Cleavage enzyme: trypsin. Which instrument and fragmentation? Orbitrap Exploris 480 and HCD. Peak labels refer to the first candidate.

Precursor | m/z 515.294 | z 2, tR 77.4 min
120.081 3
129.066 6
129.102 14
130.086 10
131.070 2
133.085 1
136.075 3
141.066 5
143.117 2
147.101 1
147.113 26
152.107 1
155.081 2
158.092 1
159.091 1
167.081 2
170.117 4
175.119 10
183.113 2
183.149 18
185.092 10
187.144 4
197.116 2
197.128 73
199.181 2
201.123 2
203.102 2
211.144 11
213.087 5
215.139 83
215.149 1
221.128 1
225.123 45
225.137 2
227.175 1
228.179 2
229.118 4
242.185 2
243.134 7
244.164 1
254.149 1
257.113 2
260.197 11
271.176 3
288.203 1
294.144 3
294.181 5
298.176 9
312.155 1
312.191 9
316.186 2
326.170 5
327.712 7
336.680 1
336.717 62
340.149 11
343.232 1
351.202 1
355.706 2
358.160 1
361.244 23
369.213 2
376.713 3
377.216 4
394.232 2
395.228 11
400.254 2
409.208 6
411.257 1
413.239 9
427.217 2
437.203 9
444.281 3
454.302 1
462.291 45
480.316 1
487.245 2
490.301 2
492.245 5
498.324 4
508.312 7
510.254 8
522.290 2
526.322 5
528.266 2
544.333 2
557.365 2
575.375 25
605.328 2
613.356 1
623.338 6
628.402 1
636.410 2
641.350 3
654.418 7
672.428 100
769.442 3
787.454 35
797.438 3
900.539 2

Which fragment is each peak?
147.113 y1, 260.197 y2, 361.244 y3, 462.291 y4, 575.375 y5, 672.428 y6, 336.717 y6^2+, 787.454 y7, 394.232 y7^2+, 900.539 y8, 243.134 b2, 358.160 b3, 129.102 y1-18, 130.086 y1-17, 242.185 y2-18, 343.232 y3-18, 444.281 y4-18, 557.365 y5-18, 654.418 y6-18, 327.712 y6-18^2+, 769.442 y7-18, 225.123 b2-18, 340.149 b3-18, 437.203 b4-18, 215.139 a2, 183.149 internal PL-28, 185.092 internal DP-28, 201.123 internal LD-28, 203.102 internal TT, 211.144 internal PL, 213.087 internal DP, 229.118 internal LD, 294.181 internal PLT-18, 298.176 internal LTT-18, 312.191 internal PLT, 316.186 internal LTT, 326.170 internal LDP, 413.239 internal PLTT, 427.217 internal DPLT, 526.322 internal PLTTL

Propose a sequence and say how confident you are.
* ELDPLTTLK, probability 99%

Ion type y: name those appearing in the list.
y1, y2, y3, y4, y5, y6, y7 and y8.

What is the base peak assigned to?
Ion: y6. m/z: 672.428. Corresponds to the last 6 residues (PLTTLK), charge 1+.